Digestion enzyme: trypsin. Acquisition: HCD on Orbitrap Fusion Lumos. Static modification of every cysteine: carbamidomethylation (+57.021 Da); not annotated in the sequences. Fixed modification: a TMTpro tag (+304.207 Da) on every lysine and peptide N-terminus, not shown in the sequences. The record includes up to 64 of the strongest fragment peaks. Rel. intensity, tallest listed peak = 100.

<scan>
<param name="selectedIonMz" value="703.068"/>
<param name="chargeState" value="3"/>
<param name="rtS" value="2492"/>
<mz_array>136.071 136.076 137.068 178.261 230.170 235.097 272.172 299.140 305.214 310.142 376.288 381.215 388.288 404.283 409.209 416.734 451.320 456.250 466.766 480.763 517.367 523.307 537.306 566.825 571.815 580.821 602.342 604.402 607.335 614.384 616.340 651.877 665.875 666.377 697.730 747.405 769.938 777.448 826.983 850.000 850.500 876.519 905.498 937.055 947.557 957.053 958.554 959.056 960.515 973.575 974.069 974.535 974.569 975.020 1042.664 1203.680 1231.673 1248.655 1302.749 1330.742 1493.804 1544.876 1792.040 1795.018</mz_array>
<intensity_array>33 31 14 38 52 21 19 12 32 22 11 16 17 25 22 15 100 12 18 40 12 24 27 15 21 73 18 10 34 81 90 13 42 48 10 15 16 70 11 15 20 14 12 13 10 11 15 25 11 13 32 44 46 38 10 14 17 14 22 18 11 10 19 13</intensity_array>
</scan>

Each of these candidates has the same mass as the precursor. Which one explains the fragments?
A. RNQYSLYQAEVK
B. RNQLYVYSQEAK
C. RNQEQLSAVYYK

It's C: RNQEQLSAVYYK.

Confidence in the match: confident, 99%
Peak labels:
136.08  imm Y
305.21  tag ion
416.73  b4++
451.32  y1+
480.76  b5++
537.31  b6++
571.82  b7-H2O++
580.82  b7++
607.34  b8-H2O++
614.38  y2+
616.34  b8++
665.88  b9++
666.38  b9++ isotope
747.41  b10++
777.45  y3+
876.52  y4+
947.56  y5+
960.52  b5+
1203.68  a8+
1231.67  b8+
1302.75  a9+
1330.74  b9+
1493.80  b10+